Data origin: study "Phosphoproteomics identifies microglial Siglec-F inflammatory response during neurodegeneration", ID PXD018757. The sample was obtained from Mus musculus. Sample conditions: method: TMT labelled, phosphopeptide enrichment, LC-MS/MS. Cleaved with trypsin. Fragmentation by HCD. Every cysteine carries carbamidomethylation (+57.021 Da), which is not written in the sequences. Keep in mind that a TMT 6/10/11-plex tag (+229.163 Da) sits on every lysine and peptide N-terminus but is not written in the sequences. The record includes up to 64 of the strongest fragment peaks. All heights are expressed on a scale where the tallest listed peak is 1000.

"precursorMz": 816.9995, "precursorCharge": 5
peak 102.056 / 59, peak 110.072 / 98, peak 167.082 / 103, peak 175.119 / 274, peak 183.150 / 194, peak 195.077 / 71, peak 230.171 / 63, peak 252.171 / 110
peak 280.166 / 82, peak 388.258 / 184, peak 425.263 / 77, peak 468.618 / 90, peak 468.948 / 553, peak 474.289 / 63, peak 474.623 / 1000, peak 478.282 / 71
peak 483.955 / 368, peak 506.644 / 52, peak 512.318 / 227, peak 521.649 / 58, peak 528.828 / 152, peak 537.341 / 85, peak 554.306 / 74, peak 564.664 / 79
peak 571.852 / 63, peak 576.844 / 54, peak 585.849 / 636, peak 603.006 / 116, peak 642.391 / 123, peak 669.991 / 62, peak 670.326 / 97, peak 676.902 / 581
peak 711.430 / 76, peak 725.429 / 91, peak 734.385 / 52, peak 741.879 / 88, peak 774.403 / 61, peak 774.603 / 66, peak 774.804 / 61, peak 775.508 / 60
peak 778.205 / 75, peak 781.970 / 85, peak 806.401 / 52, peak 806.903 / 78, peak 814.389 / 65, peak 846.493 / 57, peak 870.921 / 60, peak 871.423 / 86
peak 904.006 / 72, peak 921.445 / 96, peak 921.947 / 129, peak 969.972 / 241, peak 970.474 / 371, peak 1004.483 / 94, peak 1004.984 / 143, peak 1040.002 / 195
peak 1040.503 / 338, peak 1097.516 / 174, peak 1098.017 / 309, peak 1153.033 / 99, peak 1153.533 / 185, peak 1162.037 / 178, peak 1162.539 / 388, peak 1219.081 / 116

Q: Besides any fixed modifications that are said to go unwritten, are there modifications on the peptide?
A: Yes. Modification(s): phosphorylation on S9 and phosphorylation on S15.

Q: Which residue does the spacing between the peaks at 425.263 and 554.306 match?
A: Difference 129.043, in line with glutamate (E) (residue mass 129.043).

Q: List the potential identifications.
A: SKTPPSNLS[Phospho]PIEDAS[Phospho]PTEELRQAAEMEELHR (high)

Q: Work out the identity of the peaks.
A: 175.119 y1, 425.263 y3, 554.306 y4, 814.389 y6, 741.879 y12++, 806.401 y13++, 870.921 y14++, 921.445 y15++, 969.972 y16++, 775.508 b3, 388.258 b3++, 528.828 b6++, 585.849 b7++, 642.391 b8++, 1004.483 y17-H3PO4++, 1040.002 y18-H3PO4++, 1097.516 y19-H3PO4++, 576.844 b7-H2O++, 676.902 b9-H3PO4++, 725.429 b10-H3PO4++, 781.970 b11-H3PO4++, 846.493 b12-H3PO4++, 904.006 b13-H3PO4++, 1162.539 b17-NH3++, 102.056 immonium E, 110.072 immonium H, 230.171 intact tag, 806.903 y13++ M+1, 871.423 y14++ M+1, 921.947 y15++ M+1, 970.474 y16++ M+1, 1004.984 y17-H3PO4++ M+1, 1040.503 y18-H3PO4++ M+1, 1098.017 y19-H3PO4++ M+1